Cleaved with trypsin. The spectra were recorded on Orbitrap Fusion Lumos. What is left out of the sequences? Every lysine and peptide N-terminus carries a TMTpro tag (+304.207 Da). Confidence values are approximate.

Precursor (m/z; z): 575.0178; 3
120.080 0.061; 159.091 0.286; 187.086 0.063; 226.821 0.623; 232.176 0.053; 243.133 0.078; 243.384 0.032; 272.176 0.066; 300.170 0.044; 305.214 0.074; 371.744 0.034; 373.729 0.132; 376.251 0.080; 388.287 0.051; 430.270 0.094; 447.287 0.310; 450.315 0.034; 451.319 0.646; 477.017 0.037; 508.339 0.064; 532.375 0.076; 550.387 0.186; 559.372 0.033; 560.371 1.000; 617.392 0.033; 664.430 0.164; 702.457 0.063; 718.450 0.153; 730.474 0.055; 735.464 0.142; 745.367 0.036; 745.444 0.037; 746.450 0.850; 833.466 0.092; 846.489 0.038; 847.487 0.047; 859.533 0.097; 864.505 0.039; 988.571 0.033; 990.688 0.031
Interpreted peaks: y1 +K (451.319); y2 +V (550.387); y3 +N (664.430); y4 +A (735.464); y5 +E (864.505); b1 +A (376.251); b2 +A (447.287); b3 +I (560.371); b4 +W (746.450); b5 +I (859.533); b6 +E (988.571); y5-NH3 (847.487); a3 (532.375); a4 (718.450); int IE (243.133); int IW-CO (272.176); int IW (300.170); Imm-W (159.091); cleaved tag (305.214)
Peptide candidates:
  AAIWIEANVK	secure, 99%
Modifications: only the fixed ones; Molecular formula: C68[13C]14H133N15[15N]4O20; Calculated mass: 1722.0325 Da; Error: -0.6 ppm; Matched intensity: 72%; Cleavages seen: 9 of 9; Residues the ladder does not order: none